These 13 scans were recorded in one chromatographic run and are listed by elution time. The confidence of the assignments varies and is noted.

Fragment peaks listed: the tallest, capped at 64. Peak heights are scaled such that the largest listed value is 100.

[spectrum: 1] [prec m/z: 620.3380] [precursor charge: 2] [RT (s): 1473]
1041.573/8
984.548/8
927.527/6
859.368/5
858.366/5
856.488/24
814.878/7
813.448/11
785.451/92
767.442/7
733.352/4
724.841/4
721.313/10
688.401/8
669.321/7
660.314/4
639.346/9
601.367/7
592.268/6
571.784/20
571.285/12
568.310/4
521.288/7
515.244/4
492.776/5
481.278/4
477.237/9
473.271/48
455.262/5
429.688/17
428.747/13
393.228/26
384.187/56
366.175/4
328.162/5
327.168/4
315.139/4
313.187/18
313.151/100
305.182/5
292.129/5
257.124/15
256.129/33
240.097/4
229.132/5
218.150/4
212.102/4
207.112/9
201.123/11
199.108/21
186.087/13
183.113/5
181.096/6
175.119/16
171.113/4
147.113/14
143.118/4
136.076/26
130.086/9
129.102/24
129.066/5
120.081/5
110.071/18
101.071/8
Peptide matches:
- (+27.99)-VAGGAAPSKPASAK (0.90)
Modified residues: formylation on the N-terminus
Cleavages seen: 11 of 13
From protein: Nucleolar and coiled-body phosphoprotein 1 (NOLC1, Q14978)
Location: 497-510
Annotated peaks: [(147.113, "y1"), (218.150, "y2"), (305.182, "y3"), (473.271, "y5"), (601.367, "y6"), (688.401, "y7"), (785.451, "y8"), (393.228, "y8++"), (856.488, "y9"), (428.747, "y9++"), (927.527, "y10"), (984.548, "y11"), (492.776, "y11++"), (1041.573, "y12"), (521.288, "y12++"), (199.108, "b2"), (256.129, "b3"), (313.151, "b4"), (384.187, "b5"), (129.102, "y1-H2O"), (130.086, "y1-NH3"), (201.123, "y2-NH3"), (455.262, "y5-H2O"), (767.442, "y8-H2O"), (181.096, "b2-H2O"), (366.175, "b5-H2O"), (171.113, "a2"), (101.071, "internal AG-CO"), (129.066, "internal AG"), (186.087, "internal AGG"), (257.124, "internal AGGA"), (313.187, "internal PSK"), (327.168, "internal AAPS"), (481.278, "internal PSKPA"), (568.310, "internal PSKPAS")]

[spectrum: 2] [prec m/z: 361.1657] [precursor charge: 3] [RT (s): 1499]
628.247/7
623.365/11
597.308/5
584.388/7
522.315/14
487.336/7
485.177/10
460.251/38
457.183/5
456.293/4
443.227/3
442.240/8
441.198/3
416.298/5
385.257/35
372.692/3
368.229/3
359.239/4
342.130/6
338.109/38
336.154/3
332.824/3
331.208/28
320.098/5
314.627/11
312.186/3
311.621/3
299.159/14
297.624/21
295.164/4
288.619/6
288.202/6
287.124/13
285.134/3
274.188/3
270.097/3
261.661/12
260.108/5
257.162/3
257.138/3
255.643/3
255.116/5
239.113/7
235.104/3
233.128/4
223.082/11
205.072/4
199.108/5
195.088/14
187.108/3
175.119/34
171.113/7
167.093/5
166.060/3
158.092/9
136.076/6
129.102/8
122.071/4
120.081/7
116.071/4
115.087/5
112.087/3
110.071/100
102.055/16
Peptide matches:
- (+27.99)-GHDFHEGVR (0.90)
Modified residues: formylation on the N-terminus
Cleavages seen: 8 of 8
From protein: 3-hydroxyisobutyryl-CoA hydrolase, mitochondrial (HIBCH, Q6NVY1)
Location: 339-347
Annotated peaks: [(175.119, "y1"), (274.188, "y2"), (331.208, "y3"), (460.251, "y4"), (597.308, "y5"), (299.159, "y5++"), (372.692, "y6++"), (332.824, "y8+++"), (223.082, "b2"), (338.109, "b3"), (485.177, "b4"), (311.621, "b5++"), (158.092, "y1-NH3"), (257.162, "y2-NH3"), (442.240, "y4-H2O"), (443.227, "y4-NH3"), (205.072, "b2-H2O"), (320.098, "b3-H2O"), (195.088, "a2"), (457.183, "a4"), (257.138, "internal FH-CO"), (285.134, "internal FH"), (102.055, "immonium E"), (110.071, "immonium H"), (112.087, "immonium R-NH3"), (120.081, "immonium F")]

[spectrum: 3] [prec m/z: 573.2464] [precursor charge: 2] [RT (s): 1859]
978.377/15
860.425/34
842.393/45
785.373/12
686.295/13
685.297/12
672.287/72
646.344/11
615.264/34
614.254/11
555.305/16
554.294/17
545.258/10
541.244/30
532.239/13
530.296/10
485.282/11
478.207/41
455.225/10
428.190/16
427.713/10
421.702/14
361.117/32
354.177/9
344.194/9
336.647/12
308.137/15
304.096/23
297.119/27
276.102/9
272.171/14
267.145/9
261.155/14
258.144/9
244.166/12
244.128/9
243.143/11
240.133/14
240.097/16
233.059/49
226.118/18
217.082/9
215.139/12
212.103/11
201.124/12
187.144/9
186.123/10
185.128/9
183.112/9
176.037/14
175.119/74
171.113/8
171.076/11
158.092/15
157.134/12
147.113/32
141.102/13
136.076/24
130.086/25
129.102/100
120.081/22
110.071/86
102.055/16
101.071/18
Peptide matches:
- (+27.99)-M(+15.99)GAGLGHGMDR (0.90)
Modified residues: formylation on the N-terminus and oxidation on M1
Cleavages seen: 8 of 10
From protein: Heterogeneous nuclear ribonucleoprotein M (HNRNPM, P52272)
Location: 419-429
Annotated peaks: [(175.119, "y1"), (478.207, "y4"), (615.264, "y5"), (308.137, "y5++"), (672.287, "y6"), (336.647, "y6++"), (785.373, "y7"), (842.393, "y8"), (421.702, "y8++"), (176.037, "b1"), (233.059, "b2"), (304.096, "b3"), (361.117, "b4"), (158.092, "y1-NH3"), (240.097, "b3-CH4SO"), (297.119, "b4-CH4SO"), (276.102, "a3"), (541.244, "prec-CH4SO++"), (171.113, "internal GL"), (110.071, "immonium H")]

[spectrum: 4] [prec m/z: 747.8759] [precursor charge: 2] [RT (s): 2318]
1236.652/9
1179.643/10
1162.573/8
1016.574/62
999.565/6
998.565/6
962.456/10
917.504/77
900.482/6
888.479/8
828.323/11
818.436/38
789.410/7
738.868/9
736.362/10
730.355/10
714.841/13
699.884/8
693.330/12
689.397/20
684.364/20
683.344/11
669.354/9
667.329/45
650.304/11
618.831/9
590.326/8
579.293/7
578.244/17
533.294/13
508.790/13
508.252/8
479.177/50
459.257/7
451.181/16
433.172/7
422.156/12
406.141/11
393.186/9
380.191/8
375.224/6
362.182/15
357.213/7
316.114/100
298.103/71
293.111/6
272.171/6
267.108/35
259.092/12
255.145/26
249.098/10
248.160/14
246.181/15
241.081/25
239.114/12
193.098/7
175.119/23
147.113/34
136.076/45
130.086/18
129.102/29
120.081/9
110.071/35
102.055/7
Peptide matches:
- (+27.99)-ETGYVVERPSTTK (0.90)
Modified residues: formylation on the N-terminus
Cleavages seen: 10 of 12
From protein: Bcl-2-associated transcription factor 1 (BCLAF1, Q9NYF8)
Location: 463-475
Annotated peaks: [(147.113, "y1"), (248.160, "y2"), (533.294, "y5"), (689.397, "y6"), (818.436, "y7"), (917.504, "y8"), (459.257, "y8++"), (1016.574, "y9"), (508.790, "y9++"), (1179.643, "y10"), (590.326, "y10++"), (1236.652, "y11"), (618.831, "y11++"), (669.354, "y12++"), (259.092, "b2"), (316.114, "b3"), (479.177, "b4"), (578.244, "b5"), (962.456, "b8"), (129.102, "y1-H2O"), (130.086, "y1-NH3"), (900.482, "y8-NH3"), (998.565, "y9-H2O"), (241.081, "b2-H2O"), (298.103, "b3-H2O"), (451.181, "a4"), (738.868, "prec-H2O++"), (102.055, "immonium E"), (136.076, "immonium Y"), (999.565, "y9-H2O M+1")]

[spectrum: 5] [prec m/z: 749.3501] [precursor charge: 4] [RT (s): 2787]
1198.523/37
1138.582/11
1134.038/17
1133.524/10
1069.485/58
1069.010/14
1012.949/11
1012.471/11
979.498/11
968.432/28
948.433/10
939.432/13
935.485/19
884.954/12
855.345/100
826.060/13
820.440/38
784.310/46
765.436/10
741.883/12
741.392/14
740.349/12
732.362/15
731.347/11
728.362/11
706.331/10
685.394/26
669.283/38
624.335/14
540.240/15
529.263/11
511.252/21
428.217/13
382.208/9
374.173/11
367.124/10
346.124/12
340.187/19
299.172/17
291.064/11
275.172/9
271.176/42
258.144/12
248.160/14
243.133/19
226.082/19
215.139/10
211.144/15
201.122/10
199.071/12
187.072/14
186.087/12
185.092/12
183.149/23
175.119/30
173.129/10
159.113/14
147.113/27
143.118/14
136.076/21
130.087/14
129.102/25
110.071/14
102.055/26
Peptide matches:
- ENGESPLELEQLDQHHEMKETNEQK via the M+2 peak (0.80)
- anything else (0.20)
Annotated peaks: [(147.113, "y1"), (275.172, "y2"), (1012.471, "y16++"), (1069.010, "y17++"), (1133.524, "y18++"), (826.060, "y20+++"), (129.102, "y1-H2O"), (130.087, "y1-NH3"), (258.144, "y2-NH3"), (939.432, "y15-NH3++"), (226.082, "b2-H2O"), (102.055, "a1"), (110.071, "immonium H")]

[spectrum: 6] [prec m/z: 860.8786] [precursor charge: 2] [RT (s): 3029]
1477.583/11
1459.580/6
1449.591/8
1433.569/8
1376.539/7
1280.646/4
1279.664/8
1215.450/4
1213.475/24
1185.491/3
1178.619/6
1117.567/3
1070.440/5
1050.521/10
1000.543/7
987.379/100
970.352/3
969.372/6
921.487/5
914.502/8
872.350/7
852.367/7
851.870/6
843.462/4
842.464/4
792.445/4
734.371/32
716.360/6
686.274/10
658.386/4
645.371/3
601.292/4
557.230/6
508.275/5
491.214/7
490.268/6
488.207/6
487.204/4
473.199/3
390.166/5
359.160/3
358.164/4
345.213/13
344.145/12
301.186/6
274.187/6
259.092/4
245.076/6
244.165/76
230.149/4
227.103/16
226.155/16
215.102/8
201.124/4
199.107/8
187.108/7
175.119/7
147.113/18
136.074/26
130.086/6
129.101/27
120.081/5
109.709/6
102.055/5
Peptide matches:
- (+27.99)-NREEEWDPEYTPK (0.65)
- anything else (0.35)
Annotated peaks: [(147.113, "y1"), (244.165, "y2"), (345.213, "y3"), (508.275, "y4"), (734.371, "y6"), (557.230, "b4"), (686.274, "b5"), (872.350, "b6"), (987.379, "b7"), (1213.475, "b9"), (1376.539, "b10"), (1477.583, "b11"), (129.101, "y1-H2O"), (130.086, "y1-NH3"), (226.155, "y2-H2O"), (490.268, "y4-H2O"), (716.360, "y6-H2O"), (969.372, "b7-H2O"), (970.352, "b7-NH3"), (1459.580, "b11-H2O"), (1449.591, "a11"), (851.870, "prec-H2O++"), (852.367, "prec-NH3++"), (199.107, "internal TP"), (227.103, "internal PE"), (259.092, "internal EE"), (390.166, "internal PEY"), (491.214, "internal PEYT"), (102.055, "immonium E"), (136.074, "immonium Y")]

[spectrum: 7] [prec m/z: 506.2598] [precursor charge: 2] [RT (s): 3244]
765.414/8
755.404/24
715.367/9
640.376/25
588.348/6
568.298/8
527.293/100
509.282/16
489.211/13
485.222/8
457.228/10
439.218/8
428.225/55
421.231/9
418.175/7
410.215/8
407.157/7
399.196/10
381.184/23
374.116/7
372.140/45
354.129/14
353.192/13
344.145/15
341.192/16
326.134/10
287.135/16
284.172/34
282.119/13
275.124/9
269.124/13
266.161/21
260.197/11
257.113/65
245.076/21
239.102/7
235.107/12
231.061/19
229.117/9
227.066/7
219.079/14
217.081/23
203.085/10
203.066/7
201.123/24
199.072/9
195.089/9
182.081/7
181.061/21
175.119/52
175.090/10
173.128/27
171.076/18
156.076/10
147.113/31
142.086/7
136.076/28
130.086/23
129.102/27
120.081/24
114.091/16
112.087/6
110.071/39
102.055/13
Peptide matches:
- (+27.99)-IDDIVSGHK (0.85)
- anything else (0.15)
Modified residues: formylation on the N-terminus
Cleavages seen: 8 of 8
From protein: T-complex protein 1 subunit gamma (CCT3, P49368)
Location: 519-527
Annotated peaks: [(147.113, "y1"), (284.172, "y2"), (341.192, "y3"), (428.225, "y4"), (527.293, "y5"), (640.376, "y6"), (755.404, "y7"), (142.086, "b1"), (257.113, "b2"), (372.140, "b3"), (485.222, "b4"), (129.102, "y1-H2O"), (130.086, "y1-NH3"), (266.161, "y2-H2O"), (410.215, "y4-H2O"), (509.282, "y5-H2O"), (239.102, "b2-H2O"), (354.129, "b3-H2O"), (114.091, "a1"), (229.117, "a2"), (344.145, "a3"), (457.228, "a4"), (195.089, "internal GH"), (203.066, "internal DD-CO"), (231.061, "internal DD"), (282.119, "internal SGH"), (110.071, "immonium H")]

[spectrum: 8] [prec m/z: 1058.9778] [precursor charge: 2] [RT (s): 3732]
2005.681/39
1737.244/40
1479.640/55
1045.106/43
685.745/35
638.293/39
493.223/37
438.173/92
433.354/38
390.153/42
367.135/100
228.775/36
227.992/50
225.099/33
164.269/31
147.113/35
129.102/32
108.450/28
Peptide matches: no confident match

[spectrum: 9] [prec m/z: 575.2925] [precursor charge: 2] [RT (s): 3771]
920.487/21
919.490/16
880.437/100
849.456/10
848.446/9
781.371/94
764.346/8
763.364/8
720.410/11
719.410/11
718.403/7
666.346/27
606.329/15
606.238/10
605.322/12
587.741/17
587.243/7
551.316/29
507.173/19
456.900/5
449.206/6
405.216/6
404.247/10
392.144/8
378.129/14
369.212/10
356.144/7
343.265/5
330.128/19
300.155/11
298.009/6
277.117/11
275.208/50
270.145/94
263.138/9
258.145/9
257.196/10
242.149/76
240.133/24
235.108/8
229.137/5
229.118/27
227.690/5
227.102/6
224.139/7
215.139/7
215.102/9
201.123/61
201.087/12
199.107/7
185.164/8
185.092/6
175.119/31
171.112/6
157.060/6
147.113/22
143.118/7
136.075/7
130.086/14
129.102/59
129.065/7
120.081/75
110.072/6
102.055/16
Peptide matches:
- (+27.99)-AGLVDDFEKK (0.85)
- anything else (0.15)
Modified residues: formylation on the N-terminus
Cleavages seen: 8 of 9
From protein: ATP synthase peripheral stalk subunit d, mitochondrial (ATP5PD, O75947)
Location: 64-73
Annotated peaks: [(147.113, "y1"), (275.208, "y2"), (404.247, "y3"), (551.316, "y4"), (666.346, "y5"), (781.371, "y6"), (880.437, "y7"), (157.060, "b2"), (270.145, "b3"), (369.212, "b4"), (129.102, "y1-H2O"), (130.086, "y1-NH3"), (257.196, "y2-H2O"), (763.364, "y6-H2O"), (764.346, "y6-NH3"), (129.065, "a2"), (242.149, "a3"), (143.118, "internal GL-CO"), (171.112, "internal GL"), (215.102, "internal VD"), (240.133, "internal EK-H2O"), (258.145, "internal EK"), (277.117, "internal FE"), (330.128, "internal VDD"), (378.129, "internal DDF"), (392.144, "internal DFE"), (507.173, "internal DDFE"), (102.055, "immonium E"), (120.081, "immonium F")]

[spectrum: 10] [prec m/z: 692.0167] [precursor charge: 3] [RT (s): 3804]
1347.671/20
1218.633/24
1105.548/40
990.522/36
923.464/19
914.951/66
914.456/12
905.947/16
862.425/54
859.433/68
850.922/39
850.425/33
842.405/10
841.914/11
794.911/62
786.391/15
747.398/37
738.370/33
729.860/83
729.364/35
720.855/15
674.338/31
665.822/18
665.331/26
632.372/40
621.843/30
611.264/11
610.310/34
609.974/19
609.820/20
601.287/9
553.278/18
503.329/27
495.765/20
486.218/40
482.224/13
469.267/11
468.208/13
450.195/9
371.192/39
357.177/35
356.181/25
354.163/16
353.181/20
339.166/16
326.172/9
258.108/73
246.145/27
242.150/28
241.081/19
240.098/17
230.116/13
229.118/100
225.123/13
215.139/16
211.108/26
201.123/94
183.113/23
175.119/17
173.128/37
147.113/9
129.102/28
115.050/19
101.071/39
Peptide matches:
- (+27.99)-SIQEIQELDKDDESLRK (0.60)
- S(+27.99)IQEIQELDKDDESLRK (0.15)
- anything else (0.25)
The peaks do not settle the modification site.
Annotated peaks, assuming the first: [(147.113, "y1"), (503.329, "y4"), (632.372, "y5"), (747.398, "y6"), (862.425, "y7"), (990.522, "y8"), (495.765, "y8++"), (1105.548, "y9"), (553.278, "y9++"), (1218.633, "y10"), (609.820, "y10++"), (1347.671, "y11"), (674.338, "y11++"), (738.370, "y12++"), (794.911, "y13++"), (859.433, "y14++"), (923.464, "y15++"), (229.118, "b2"), (357.177, "b3"), (486.218, "b4"), (129.102, "y1-H2O"), (665.331, "y11-H2O++"), (665.822, "y11-NH3++"), (729.364, "y12-H2O++"), (729.860, "y12-NH3++"), (786.391, "y13-NH3++"), (850.425, "y14-H2O++"), (850.922, "y14-NH3++"), (914.456, "y15-H2O++"), (914.951, "y15-NH3++"), (211.108, "b2-H2O"), (339.166, "b3-H2O"), (468.208, "b4-H2O"), (201.123, "a2"), (240.098, "internal QE-H2O"), (242.150, "internal IQ"), (258.108, "internal QE"), (353.181, "internal IQE-H2O"), (371.192, "internal IQE"), (101.071, "immonium Q")]

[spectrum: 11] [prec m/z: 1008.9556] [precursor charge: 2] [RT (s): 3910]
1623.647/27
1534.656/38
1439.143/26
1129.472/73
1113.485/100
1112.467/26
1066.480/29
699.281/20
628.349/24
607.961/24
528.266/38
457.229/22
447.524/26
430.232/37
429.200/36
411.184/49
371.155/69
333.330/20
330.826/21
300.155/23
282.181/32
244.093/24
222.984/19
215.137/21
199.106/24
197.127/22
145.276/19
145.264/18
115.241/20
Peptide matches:
- ELADVLM(+15.99)DPPMDDQPGEK via the M+1 peak (0.55)
- anything else (0.45)
Annotated peaks: [(430.232, "y4"), (1113.485, "y10"), (429.200, "b4"), (528.266, "b5"), (411.184, "b4-H2O"), (215.137, "a2"), (300.155, "internal LAD")]

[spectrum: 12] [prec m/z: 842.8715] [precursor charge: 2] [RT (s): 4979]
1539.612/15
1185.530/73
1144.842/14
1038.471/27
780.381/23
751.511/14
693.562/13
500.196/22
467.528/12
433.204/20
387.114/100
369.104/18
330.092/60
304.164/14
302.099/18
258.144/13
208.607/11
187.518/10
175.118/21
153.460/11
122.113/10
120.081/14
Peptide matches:
- (+27.99)-GDEGIFEESFIEER (0.85)
- anything else (0.15)
Modified residues: formylation on the N-terminus
Cleavages seen: 8 of 13
From protein: Sorting nexin-12 (SNX12, Q9UMY4)
Location: 106-119
Annotated peaks: [(175.118, "y1"), (304.164, "y2"), (433.204, "y3"), (780.381, "y6"), (1038.471, "y8"), (1185.530, "y9"), (330.092, "b3"), (387.114, "b4"), (500.196, "b5"), (369.104, "b4-H2O"), (302.099, "a3"), (120.081, "immonium F")]

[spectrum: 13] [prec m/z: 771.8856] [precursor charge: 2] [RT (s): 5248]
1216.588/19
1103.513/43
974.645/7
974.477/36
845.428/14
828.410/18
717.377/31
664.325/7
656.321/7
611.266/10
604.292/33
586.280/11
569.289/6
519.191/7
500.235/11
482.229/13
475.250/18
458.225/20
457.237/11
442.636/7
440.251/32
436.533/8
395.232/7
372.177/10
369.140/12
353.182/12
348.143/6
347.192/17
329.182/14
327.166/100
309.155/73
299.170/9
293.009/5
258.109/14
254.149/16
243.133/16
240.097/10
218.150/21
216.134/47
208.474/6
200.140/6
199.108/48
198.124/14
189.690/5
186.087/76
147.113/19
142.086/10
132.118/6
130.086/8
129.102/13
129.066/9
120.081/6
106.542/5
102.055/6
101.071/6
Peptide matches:
- (+27.99)-IGQLEEQLEQEAK (0.85)
- anything else (0.15)
Modified residues: formylation on the N-terminus
Cleavages seen: 12 of 12
From protein: Myosin-10 (MYH10, P35580)
Location: 1823-1835
Annotated peaks: [(147.113, "y1"), (218.150, "y2"), (347.192, "y3"), (475.250, "y4"), (604.292, "y5"), (717.377, "y6"), (845.428, "y7"), (974.477, "y8"), (1103.513, "y9"), (142.086, "b1"), (199.108, "b2"), (327.166, "b3"), (440.251, "b4"), (569.289, "b5"), (129.102, "y1-H2O"), (130.086, "y1-NH3"), (200.140, "y2-H2O"), (329.182, "y3-H2O"), (457.237, "y4-H2O"), (458.225, "y4-NH3"), (586.280, "y5-H2O"), (828.410, "y7-NH3"), (664.325, "y11-NH3++"), (309.155, "b3-H2O"), (299.170, "a3"), (186.087, "internal GQ"), (240.097, "internal EQ-H2O"), (243.133, "internal LE"), (258.109, "internal EQ"), (372.177, "internal LEE"), (500.235, "internal QLEE"), (101.071, "immonium Q"), (102.055, "immonium E")]

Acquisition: The sample was prepared from Homo sapiens. Recorded for this sample: strain: VCaP; material: prostate cancer cell line. For digestion, trypsin was used. Run on Q Exactive Plus, fragmented with HCD.